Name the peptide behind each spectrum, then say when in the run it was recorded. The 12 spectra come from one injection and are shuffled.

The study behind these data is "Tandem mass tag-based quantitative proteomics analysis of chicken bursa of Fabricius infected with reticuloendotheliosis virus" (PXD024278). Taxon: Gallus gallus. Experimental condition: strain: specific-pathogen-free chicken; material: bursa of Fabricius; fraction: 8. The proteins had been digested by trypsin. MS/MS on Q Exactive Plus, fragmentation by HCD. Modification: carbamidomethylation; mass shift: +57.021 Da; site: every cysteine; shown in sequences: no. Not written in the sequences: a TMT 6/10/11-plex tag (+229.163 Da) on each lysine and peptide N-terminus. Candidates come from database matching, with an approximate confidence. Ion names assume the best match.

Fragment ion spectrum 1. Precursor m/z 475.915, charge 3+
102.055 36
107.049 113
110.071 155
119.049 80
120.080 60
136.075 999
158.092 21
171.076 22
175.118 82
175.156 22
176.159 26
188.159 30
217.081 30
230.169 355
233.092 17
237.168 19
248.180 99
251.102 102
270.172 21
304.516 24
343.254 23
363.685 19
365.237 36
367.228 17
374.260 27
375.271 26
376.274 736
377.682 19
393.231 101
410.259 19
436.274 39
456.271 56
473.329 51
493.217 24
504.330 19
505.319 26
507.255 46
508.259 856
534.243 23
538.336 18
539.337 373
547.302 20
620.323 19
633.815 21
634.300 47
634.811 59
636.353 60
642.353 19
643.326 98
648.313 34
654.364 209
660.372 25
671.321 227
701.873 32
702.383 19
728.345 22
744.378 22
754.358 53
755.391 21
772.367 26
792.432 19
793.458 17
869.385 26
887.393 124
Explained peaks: 376.274 is y1+ | 539.337 is y2+ | 270.172 is y2++ | 654.364 is y3+ | 393.231 is b1+ | 508.259 is b2+ | 671.321 is b3+ | 772.367 is b4+ | 887.393 is b5+ | 636.353 is y3-H2O+ | 754.358 is b4-H2O+ | 869.385 is b5-H2O+ | 365.237 is a1+ | 643.326 is a3+ | 744.378 is a4+ | 217.081 is int TD | 136.075 is imm Y | 230.169 is tag ion
Assignment: YDYTDYK (0.95)
tR = 18.3 min

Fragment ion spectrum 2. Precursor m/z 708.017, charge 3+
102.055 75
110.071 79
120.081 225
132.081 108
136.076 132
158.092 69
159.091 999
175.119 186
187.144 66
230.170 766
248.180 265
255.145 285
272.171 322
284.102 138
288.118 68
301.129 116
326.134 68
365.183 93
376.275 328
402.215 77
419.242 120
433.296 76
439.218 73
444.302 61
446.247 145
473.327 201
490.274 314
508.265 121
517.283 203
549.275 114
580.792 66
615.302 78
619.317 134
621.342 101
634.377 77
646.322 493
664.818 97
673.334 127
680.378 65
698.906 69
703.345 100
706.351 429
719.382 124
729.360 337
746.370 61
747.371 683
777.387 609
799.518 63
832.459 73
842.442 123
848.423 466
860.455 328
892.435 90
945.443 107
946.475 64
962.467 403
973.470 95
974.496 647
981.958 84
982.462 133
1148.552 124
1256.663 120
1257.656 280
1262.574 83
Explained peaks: 175.119 is y1+ | 272.171 is y2+ | 419.242 is y3+ | 490.274 is y4+ | 619.317 is y5+ | 706.351 is y6+ | 777.387 is y7+ | 848.423 is y8+ | 962.467 is y9+ | 1148.552 is y10+ | 446.247 is b2+ | 517.283 is b3+ | 646.322 is b4+ | 747.371 is b5+ | 860.455 is b6+ | 974.496 is b7+ | 158.092 is y1-NH3+ | 255.145 is y2-NH3+ | 402.215 is y3-NH3+ | 945.443 is y9-NH3+ | 729.360 is b5-H2O+ | 842.442 is b6-H2O+ | 832.459 is a6+ | 288.118 is int ASE | 301.129 is int NW | 102.055 is imm E | 120.081 is imm F | 159.091 is imm W | 230.170 is tag ion
Assignment: SEAETLNWNAASEAFPR (0.99)
tR = 26.7 min

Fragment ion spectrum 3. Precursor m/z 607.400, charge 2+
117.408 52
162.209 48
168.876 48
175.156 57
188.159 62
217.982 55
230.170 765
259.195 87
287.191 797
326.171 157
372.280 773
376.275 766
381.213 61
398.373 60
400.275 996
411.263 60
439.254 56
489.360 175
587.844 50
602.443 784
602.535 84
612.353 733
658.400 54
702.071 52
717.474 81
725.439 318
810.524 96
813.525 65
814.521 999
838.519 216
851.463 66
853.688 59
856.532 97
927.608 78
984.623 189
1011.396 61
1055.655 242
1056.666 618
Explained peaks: 376.275 is y1+ | 489.360 is y2+ | 602.443 is y3+ | 717.474 is y4+ | 814.521 is y5+ | 927.608 is y6+ | 287.191 is b1+ | 400.275 is b2+ | 612.353 is b4+ | 725.439 is b5+ | 838.519 is b6+ | 259.195 is a1+ | 372.280 is a2+ | 810.524 is a6+ | 326.171 is int LPD | 439.254 is int LPDL | 230.170 is tag ion
Assignment: GLPDLIK (0.99)
tR = 27.6 min

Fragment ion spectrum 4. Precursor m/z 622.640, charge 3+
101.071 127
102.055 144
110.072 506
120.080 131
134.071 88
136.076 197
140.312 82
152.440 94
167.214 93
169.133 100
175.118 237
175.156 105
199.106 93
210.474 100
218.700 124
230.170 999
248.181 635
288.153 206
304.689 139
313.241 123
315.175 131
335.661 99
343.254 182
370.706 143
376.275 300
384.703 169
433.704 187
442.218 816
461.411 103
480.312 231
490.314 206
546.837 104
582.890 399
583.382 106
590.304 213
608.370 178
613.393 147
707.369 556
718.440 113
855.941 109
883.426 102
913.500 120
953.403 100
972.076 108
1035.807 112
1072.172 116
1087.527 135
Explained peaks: 376.275 is y1+ | 490.314 is y2+ | 707.369 is y4+ | 343.254 is b1+ | 480.312 is b2+ | 608.370 is b3+ | 304.689 is b3++ | 384.703 is b4++ | 883.426 is b5+ | 442.218 is b5++ | 433.704 is b5-NH3++ | 101.071 is imm Q | 102.055 is imm E | 110.072 is imm H | 120.080 is imm F | 230.170 is tag ion
Assignment: IHQCDFEGCNK (0.99)
tR = 14.0 min

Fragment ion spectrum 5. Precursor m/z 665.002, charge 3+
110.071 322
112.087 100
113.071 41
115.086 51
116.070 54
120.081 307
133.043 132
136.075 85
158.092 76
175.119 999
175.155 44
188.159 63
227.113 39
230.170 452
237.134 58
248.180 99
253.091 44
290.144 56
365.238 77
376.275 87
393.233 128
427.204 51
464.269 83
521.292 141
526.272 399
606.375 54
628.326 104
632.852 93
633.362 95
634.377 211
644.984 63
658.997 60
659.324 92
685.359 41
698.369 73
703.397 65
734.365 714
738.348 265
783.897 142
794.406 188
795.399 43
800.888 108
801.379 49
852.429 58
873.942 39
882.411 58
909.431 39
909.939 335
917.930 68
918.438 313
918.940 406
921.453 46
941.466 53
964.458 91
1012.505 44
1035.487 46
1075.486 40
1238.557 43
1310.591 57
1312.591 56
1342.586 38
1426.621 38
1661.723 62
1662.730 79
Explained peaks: 175.119 is y1+ | 290.144 is y2+ | 427.204 is y3+ | 526.272 is y4+ | 738.348 is y6+ | 800.888 is y14++ | 393.233 is b1+ | 464.269 is b2+ | 521.292 is b3+ | 634.377 is b4+ | 794.406 is b5+ | 941.466 is b6+ | 1012.505 is b7+ | 628.326 is b9++ | 734.365 is b11++ | 783.897 is b12++ | 852.429 is b13++ | 909.939 is b14++ | 158.092 is y1-NH3+ | 964.458 is y8-NH3+ | 1035.487 is y9-NH3+ | 1342.586 is y11-NH3+ | 365.238 is a1+ | 658.997 is p-H2O+++ | 659.324 is p-NH3+++ | 237.134 is int VH | 253.091 is int HD | 110.071 is imm H | 112.087 is imm R-NH3 | 120.081 is imm F | 133.043 is imm C(cam) | 136.075 is imm Y | 230.170 is tag ion
Assignment: YAGLCFASRPDVHDR (0.99)
tR = 17.8 min

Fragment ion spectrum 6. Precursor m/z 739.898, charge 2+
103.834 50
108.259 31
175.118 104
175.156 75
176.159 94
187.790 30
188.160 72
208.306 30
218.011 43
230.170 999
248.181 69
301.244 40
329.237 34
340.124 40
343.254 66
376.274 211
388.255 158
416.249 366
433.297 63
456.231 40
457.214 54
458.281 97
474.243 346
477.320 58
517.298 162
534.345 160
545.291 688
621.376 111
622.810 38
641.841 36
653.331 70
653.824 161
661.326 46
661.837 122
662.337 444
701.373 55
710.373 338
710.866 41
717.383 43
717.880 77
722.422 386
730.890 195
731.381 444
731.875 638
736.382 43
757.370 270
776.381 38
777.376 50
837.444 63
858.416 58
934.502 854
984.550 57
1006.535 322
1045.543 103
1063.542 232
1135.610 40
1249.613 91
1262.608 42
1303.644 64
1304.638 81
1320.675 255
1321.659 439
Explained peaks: 376.274 is y1+ | 477.320 is y2+ | 534.345 is y3+ | 621.376 is y4+ | 722.422 is y5+ | 837.444 is y6+ | 934.502 is y7+ | 1063.542 is y8+ | 416.249 is b1+ | 545.291 is b2+ | 757.370 is b4+ | 858.416 is b5+ | 1045.543 is y8-H2O+ | 388.255 is a1+ | 517.298 is a2+ | 730.890 is p-H2O++ | 731.381 is p-NH3++ | 230.170 is tag ion
Assignment: WEPDTSGTK (0.99)
tR = 17.9 min

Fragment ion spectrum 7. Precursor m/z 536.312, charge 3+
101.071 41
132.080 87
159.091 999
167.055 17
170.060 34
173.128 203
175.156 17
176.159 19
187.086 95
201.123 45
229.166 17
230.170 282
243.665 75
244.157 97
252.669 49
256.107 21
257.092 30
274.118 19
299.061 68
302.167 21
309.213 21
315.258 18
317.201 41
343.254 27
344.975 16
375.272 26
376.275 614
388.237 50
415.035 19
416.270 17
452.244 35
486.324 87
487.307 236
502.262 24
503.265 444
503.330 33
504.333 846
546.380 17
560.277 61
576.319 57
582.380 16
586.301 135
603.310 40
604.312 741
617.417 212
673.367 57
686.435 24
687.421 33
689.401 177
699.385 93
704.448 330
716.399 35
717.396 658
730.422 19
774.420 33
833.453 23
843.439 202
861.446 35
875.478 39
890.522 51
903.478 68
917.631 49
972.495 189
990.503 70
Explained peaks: 376.275 is y1+ | 504.333 is y2+ | 252.669 is y2++ | 617.417 is y3+ | 309.213 is y3++ | 704.448 is y4+ | 890.522 is y5+ | 317.201 is b1+ | 388.237 is b2+ | 503.265 is b3+ | 604.312 is b4+ | 717.396 is b5+ | 903.478 is b6+ | 990.503 is b7+ | 486.324 is y2-H2O+ | 487.307 is y2-NH3+ | 244.157 is y2-NH3++ | 686.435 is y4-H2O+ | 687.421 is y4-NH3+ | 586.301 is b4-H2O+ | 699.385 is b5-H2O+ | 972.495 is b7-H2O+ | 576.319 is a4+ | 689.401 is a5+ | 875.478 is a6+ | 173.128 is int SI-CO | 201.123 is int SI | 256.107 is int WS-H2O | 274.118 is int WS | 101.071 is imm Q | 159.091 is imm W | 230.170 is tag ion
Assignment: SADTLWSIQK (0.99)
tR = 26.3 min

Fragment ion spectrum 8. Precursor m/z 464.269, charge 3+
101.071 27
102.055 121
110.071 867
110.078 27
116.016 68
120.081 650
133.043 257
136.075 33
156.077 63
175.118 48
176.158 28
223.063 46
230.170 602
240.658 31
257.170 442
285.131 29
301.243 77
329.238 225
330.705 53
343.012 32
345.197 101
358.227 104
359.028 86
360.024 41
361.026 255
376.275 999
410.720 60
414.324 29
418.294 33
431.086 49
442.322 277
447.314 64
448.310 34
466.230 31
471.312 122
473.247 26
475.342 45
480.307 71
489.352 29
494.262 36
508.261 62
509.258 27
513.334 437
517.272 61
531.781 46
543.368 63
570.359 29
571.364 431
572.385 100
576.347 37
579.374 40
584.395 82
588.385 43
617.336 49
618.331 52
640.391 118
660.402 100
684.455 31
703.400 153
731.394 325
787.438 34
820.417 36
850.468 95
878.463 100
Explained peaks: 376.275 is y1+ | 513.334 is y2+ | 257.170 is y2++ | 660.402 is y3+ | 330.705 is y3++ | 410.720 is y4++ | 531.781 is y6++ | 329.238 is b1+ | 442.322 is b2+ | 571.364 is b3+ | 731.394 is b4+ | 878.463 is b5+ | 508.261 is b6++ | 301.243 is a1+ | 414.324 is a2+ | 543.368 is a3+ | 703.400 is a4+ | 850.468 is a5+ | 285.131 is int FH | 102.055 is imm E | 110.071 is imm H | 120.081 is imm F | 133.043 is imm C(cam) | 230.170 is tag ion
Assignment: VLECFHK (0.99)
tR = 20.6 min

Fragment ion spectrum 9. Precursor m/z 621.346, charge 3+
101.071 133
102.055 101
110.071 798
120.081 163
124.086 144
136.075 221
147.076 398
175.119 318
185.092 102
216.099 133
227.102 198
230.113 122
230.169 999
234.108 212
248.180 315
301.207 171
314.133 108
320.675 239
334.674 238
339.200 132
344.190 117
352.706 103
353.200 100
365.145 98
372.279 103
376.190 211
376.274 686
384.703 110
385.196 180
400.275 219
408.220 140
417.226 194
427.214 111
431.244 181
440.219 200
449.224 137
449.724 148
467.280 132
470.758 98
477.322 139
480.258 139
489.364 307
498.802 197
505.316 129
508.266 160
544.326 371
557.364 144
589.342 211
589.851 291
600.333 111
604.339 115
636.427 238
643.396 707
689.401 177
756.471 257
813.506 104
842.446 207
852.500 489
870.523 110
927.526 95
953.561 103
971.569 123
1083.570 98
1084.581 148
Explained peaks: 376.274 is y1+ | 636.427 is y3+ | 852.500 is y5+ | 334.674 is b4++ | 385.196 is b5++ | 449.224 is b6++ | 467.280 is b3-CH4SO+ | 604.339 is b4-CH4SO+ | 376.190 is b5-H2O++ | 440.219 is b6-H2O++ | 480.258 is int HTQI | 101.071 is imm Q | 102.055 is imm E | 110.071 is imm H | 120.081 is imm F | 230.169 is tag ion | 449.724 is b6++ 13C
Assignment: GPM[Oxidation]HTQISEFIK (0.99)
tR = 21.0 min

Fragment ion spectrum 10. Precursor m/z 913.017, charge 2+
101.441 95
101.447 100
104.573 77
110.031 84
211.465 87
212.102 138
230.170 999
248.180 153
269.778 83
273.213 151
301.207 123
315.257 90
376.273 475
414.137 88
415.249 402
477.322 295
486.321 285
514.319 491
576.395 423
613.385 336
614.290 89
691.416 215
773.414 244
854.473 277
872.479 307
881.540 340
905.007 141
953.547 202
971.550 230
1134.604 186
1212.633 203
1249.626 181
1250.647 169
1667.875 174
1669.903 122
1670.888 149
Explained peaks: 376.273 is y1+ | 477.322 is y2+ | 576.395 is y3+ | 691.416 is y4+ | 854.473 is y5+ | 953.547 is y6+ | 1212.633 is y8+ | 301.207 is b1+ | 415.249 is b2+ | 514.319 is b3+ | 613.385 is b4+ | 773.414 is b5+ | 872.479 is b6+ | 971.550 is b7+ | 1134.604 is b8+ | 1249.626 is b9+ | 273.213 is a1+ | 486.321 is a3+ | 230.170 is tag ion
Assignment: ANVVCVVYDVTK (0.99)
tR = 29.4 min

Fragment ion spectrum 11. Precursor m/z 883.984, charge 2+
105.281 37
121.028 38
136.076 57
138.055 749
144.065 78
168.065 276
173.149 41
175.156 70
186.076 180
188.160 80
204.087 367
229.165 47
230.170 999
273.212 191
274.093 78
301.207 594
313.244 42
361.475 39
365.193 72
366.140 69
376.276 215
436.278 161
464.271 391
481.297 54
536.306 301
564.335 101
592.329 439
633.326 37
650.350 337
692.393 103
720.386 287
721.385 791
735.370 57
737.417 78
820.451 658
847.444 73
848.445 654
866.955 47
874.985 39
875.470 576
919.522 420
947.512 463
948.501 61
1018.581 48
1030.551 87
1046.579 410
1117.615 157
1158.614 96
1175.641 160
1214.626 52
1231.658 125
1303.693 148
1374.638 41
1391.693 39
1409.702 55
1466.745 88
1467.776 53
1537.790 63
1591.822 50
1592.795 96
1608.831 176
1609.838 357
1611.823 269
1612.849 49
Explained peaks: 376.276 is y1+ | 536.306 is y2+ | 650.350 is y3+ | 721.385 is y4+ | 820.451 is y5+ | 919.522 is y6+ | 1175.641 is y8+ | 1303.693 is y9+ | 301.207 is b1+ | 464.271 is b2+ | 592.329 is b3+ | 720.386 is b4+ | 848.445 is b5+ | 947.512 is b6+ | 1046.579 is b7+ | 1117.615 is b8+ | 1231.658 is b9+ | 1391.693 is b10+ | 633.326 is y3-NH3+ | 1030.551 is y7-NH3+ | 1158.614 is y8-NH3+ | 1214.626 is b9-NH3+ | 273.212 is a1+ | 436.278 is a2+ | 564.335 is a3+ | 692.393 is a4+ | 1018.581 is a7+ | 874.985 is p-H2O++ | 875.470 is p-NH3++ | 136.076 is imm Y | 230.170 is tag ion
Assignment: AYQQQVVANCK (0.99)
tR = 15.0 min

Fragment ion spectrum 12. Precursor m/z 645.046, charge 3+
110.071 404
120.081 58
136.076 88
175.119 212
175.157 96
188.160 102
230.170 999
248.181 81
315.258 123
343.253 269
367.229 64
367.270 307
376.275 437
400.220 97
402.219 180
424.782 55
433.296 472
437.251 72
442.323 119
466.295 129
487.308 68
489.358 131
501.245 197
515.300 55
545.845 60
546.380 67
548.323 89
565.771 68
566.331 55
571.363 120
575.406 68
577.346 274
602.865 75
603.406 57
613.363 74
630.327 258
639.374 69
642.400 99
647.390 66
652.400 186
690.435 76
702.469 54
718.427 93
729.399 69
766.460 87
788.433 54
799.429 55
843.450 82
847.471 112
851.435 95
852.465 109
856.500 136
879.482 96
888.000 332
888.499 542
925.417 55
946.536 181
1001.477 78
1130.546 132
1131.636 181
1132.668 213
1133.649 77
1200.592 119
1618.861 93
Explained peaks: 376.275 is y1+ | 367.270 is y2++ | 424.782 is y3++ | 545.845 is y5++ | 602.865 is y6++ | 652.400 is y7++ | 766.460 is y9++ | 402.219 is b2+ | 515.300 is b3+ | 630.327 is b4+ | 729.399 is b5+ | 843.450 is b6+ | 1200.592 is b9+ | 487.308 is a3+ | 639.374 is p-NH3+++ | 230.170 is tag ion
Assignment: GDIDVNLEDKK (0.99)
tR = 21.0 min